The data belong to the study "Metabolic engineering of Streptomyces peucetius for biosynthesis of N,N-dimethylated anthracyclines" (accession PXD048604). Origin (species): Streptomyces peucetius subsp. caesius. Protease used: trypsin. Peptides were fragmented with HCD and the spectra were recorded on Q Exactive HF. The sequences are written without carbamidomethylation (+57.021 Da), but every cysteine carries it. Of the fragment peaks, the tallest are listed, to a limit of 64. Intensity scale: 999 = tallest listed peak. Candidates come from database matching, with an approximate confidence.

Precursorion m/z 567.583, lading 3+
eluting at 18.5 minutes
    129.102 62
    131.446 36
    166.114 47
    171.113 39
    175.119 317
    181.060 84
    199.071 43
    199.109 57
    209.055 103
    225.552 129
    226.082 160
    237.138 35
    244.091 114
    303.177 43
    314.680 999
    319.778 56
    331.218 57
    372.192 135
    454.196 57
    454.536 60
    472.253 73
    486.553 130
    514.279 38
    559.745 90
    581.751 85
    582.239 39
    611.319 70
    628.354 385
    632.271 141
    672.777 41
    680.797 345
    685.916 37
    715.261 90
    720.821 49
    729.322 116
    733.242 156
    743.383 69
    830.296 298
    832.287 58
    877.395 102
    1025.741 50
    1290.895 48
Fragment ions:
* 314.680 = y5²⁺
* 628.354 = y5
* 680.797 = y12²⁺
* 175.119 = y1
* 226.082 = b2-H2O
* 632.271 = y11²⁺
* 372.192 = y6²⁺
* 486.553 = y13³⁺
* 729.322 = y13²⁺
* 244.091 = b2
* 581.751 = y10²⁺
* 611.319 = y5-NH3
* 743.383 = y6
* 331.218 = y2
* 199.109 = int(PT)
* 720.821 = y13-NH3²⁺
* 166.114 = y2²⁺
* 171.113 = int(PT-CO)
* 514.279 = y4-NH3
Likeliest peptide: ENPPTGSCDDPAERR - almost certain, 99%
Modified residues: only the fixed ones
Formula: C66H105N23O28S
Theoretical neutral mass: 1699.7220 Da
Share of listed intensity explained: 65%
Bond coverage: 8 of 14
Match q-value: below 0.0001
Neutral mass: 1699.727 Da